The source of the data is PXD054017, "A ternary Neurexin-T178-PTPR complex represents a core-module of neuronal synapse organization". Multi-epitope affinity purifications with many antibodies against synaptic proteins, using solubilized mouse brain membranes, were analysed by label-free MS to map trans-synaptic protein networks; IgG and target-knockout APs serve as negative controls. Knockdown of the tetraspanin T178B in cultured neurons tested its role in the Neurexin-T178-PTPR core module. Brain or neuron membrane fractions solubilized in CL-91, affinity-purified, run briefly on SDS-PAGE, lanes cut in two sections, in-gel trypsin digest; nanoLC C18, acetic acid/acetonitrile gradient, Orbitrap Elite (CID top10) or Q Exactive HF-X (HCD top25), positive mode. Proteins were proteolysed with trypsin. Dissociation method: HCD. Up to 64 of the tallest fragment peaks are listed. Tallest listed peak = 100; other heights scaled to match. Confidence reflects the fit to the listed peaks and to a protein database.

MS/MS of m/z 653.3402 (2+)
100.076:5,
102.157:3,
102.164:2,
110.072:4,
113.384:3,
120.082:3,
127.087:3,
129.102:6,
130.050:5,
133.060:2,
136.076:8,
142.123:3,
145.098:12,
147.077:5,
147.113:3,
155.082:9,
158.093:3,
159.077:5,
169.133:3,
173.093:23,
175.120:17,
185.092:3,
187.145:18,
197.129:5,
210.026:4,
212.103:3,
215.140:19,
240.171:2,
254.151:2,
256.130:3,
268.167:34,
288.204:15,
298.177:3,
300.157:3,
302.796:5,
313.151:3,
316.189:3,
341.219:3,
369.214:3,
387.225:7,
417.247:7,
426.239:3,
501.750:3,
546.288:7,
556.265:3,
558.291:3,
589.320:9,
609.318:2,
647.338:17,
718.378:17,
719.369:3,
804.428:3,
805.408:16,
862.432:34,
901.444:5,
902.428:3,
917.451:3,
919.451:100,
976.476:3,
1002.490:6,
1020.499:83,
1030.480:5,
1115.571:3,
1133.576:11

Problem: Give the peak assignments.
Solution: 175.120 (y1) | 288.204 (y2) | 417.247 (y3) | 546.288 (y4) | 647.338 (y5) | 718.378 (y6) | 805.408 (y7) | 862.432 (y8) | 919.451 (y9) | 1020.499 (y10) | 1133.576 (y11) | 173.093 (b2) | 387.225 (b4) | 158.093 (y1-NH3) | 901.444 (y9-H2O) | 902.428 (y9-NH3) | 1002.490 (y10-H2O) | 501.750 (y10-H2O++) | 1115.571 (y11-H2O) | 558.291 (y11-H2O++) | 155.082 (b2-H2O) | 268.167 (b3-H2O) | 369.214 (b4-H2O) | 426.239 (b5-H2O) | 145.098 (a2) | 159.077 (TG internal) | 187.145 (TL-CO internal) | 197.129 (TL-H2O internal) | 215.140 (TL internal) | 298.177 (TLT-H2O internal) | 316.189 (TLT internal)

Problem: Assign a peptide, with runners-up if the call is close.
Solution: ATLTGGSATEELR
Probability: 0.99

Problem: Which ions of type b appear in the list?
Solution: b2 and b4.

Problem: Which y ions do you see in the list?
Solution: y1, y2, y3, y4, y5, y6, y7, y8, y9, y10 and y11.

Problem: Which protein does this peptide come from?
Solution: VPS10 domain-containing receptor SorCS3 (Sorcs3, D4A2I9, Rattus norvegicus), residues 167 to 179.

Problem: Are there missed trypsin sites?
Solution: No missed cleavages.